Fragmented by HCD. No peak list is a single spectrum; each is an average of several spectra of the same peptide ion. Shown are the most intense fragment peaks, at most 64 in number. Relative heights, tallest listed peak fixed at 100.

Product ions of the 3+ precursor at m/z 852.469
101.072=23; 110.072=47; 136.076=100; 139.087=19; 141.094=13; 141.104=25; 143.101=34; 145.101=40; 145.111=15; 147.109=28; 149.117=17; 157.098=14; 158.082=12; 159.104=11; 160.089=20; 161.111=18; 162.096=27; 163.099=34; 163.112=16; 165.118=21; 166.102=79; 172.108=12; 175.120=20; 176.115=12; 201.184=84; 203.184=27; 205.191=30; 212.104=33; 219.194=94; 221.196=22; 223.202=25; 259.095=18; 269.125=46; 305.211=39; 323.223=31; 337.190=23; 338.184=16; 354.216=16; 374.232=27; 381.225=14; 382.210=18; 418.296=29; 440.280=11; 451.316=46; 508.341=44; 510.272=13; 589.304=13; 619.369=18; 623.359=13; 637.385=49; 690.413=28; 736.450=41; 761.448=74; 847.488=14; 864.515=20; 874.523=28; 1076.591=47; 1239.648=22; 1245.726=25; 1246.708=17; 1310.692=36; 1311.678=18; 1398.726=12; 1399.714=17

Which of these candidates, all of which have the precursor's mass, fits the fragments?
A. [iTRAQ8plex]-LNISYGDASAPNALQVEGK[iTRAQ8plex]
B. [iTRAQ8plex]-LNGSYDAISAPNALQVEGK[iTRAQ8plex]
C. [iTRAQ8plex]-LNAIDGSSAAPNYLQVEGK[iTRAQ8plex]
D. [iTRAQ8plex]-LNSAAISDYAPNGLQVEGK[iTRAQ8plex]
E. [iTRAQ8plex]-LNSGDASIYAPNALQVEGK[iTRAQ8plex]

D, i.e. [iTRAQ8plex]-LNSAAISDYAPNGLQVEGK[iTRAQ8plex].

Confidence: very high
Identified fragments: 451.316 (y1) | 508.341 (y2) | 637.385 (y3) | 736.450 (y4) | 864.515 (y5) | 1245.726 (y9) | 623.359 (y9 2+) | 418.296 (b1) | 619.369 (b3) | 690.413 (b4) | 761.448 (b5) | 874.523 (b6) | 1076.591 (b8) | 1239.648 (b9) | 1310.692 (b10) | 847.488 (y5-NH3) | 269.125 (internal PNG) | 382.210 (internal PNGL) | 510.272 (internal PNGLQ) | 101.072 (immonium Q) | 136.076 (immonium Y) | 305.211 (whole tag) | 1311.678 (b10 M+1)